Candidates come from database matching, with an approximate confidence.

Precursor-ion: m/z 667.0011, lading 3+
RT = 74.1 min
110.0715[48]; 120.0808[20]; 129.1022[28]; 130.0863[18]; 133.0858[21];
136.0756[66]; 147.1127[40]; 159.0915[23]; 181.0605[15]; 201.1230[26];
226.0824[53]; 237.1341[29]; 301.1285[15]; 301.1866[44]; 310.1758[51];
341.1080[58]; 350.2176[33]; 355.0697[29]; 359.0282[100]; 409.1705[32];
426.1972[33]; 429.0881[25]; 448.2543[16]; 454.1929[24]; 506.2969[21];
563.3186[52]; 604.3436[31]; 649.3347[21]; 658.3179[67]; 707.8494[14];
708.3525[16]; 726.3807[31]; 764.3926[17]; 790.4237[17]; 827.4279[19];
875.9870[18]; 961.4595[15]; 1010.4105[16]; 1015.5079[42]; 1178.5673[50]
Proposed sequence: ENDIIVHYSTTYGPVYK
How sure: 99%
Calculated monoisotopic mass: 1997.9735 Da; Cleavages seen: 11 of 16; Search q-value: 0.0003; Neutral mass: 1997.981 Da; Stretches of unproven order: E1-I4, S9-T10, P14-V15
Peak assignments: H immonium 110.0715; y1-H2O 129.1022; y1-NH3 130.0863; Y immonium 136.0756; y1 147.1127; b2-H2O 226.0824; int. VH 237.1341; int. HY 301.1285; y2 310.1758; b3-H2O 341.1080; int. IVH 350.2176; b4-H2O 454.1929; y4 506.2969; y5 563.3186; y11^2+ 658.3179; y12^2+ 707.8494; y12^2+ isotope 708.3525; y6 726.3807; y13^2+ 764.3926; y7 827.4279; y9 1015.5079; y10 1178.5673

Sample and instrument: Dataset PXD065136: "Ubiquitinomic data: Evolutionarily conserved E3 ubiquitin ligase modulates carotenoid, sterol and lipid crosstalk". Sample from Phaffia rhodozyma. Conditions of this sample: strain: CBS 6938; material: cells; time: 12 h culture; extract: K-ε-GG ubiquitin remnant peptide enrichment. Proteolysis was carried out with trypsin. MS instrument: Q Exactive HF-X | fragmentation: HCD.